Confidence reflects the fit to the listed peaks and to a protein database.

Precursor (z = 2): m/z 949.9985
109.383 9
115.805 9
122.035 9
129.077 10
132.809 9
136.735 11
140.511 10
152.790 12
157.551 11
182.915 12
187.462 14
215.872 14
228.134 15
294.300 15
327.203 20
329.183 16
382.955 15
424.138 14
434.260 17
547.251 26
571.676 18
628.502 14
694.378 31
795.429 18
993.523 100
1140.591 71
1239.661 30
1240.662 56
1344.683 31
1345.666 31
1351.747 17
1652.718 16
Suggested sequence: IAM(ox)TNLVFPTTPYTSVK (confidence 90%)
Elemental formula: C87H139N19O26S
Precursor mass error: -1.8 ppm
Share of listed intensity explained: 49%
Bonds covered: 7 of 16
Order taken from the database: I1-N5, P9-T10, P12-Y13, T14-K17
Peak assignments:
internal NL: 228.134
internal NLV: 327.203
internal TNL: 329.183
y_4+: 434.260
b_5+: 547.251
y_6+: 694.378
y_7+: 795.429
y_9+: 993.523
y_10+: 1140.591
y_11+: 1239.661

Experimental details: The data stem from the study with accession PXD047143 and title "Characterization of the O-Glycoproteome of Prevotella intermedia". Biological source: Prevotella intermedia ATCC 25611 = DSM 20706. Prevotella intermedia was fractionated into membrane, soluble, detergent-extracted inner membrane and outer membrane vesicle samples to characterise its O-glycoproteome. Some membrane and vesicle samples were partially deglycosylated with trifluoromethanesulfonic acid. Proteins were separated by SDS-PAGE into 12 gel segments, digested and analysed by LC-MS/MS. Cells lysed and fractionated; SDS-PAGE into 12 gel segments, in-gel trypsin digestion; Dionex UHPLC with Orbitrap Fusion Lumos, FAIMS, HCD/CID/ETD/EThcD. The sample was digested using trypsin. The instrument used was Orbitrap Fusion Lumos.